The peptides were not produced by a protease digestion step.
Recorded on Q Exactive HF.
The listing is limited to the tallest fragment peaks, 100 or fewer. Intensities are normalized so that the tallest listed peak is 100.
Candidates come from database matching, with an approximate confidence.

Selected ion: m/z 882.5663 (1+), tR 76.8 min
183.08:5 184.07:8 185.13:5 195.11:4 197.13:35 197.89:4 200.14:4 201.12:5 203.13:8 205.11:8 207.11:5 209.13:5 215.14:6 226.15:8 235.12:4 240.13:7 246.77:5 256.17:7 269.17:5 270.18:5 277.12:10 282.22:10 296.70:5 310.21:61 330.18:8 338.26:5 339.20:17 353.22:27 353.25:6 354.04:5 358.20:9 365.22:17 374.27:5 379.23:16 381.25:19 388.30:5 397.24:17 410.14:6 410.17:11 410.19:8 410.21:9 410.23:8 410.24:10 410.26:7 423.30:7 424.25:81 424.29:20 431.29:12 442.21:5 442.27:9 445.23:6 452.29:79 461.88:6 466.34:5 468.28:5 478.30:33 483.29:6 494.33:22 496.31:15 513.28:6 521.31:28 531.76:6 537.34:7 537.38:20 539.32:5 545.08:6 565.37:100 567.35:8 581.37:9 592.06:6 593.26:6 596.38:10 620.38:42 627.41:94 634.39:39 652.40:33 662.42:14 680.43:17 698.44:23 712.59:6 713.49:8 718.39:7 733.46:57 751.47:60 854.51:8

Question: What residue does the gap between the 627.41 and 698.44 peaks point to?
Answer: The residue matching the gap of 71.03 is alanine (A), residue mass 71.04.

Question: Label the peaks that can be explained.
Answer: y4 = 431.29 | y6 +PV = 627.41 | y7 +A = 698.44 | b2 +LA = 185.13 | b3 +A = 256.17 | b4 +P = 353.22 | b5 +V = 452.29 | b6 +I = 565.37 | b7 +S = 652.40 | b8 +V = 751.47 | y7-18 = 680.43 | b7-18 = 634.39 | b8-18 = 733.46 | a5 = 424.29 | a6 = 537.38 | int(PV) = 197.13 | int(IS) = 201.12 | int(AAP) = 240.13 | int(PVI) = 310.21 | int(AAPV) = 339.20 | int(APVI) = 381.25 | int(PVIS) = 397.24 | int(PVISV) = 496.31

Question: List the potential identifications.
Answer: {"LAAPVISVL": "firm"}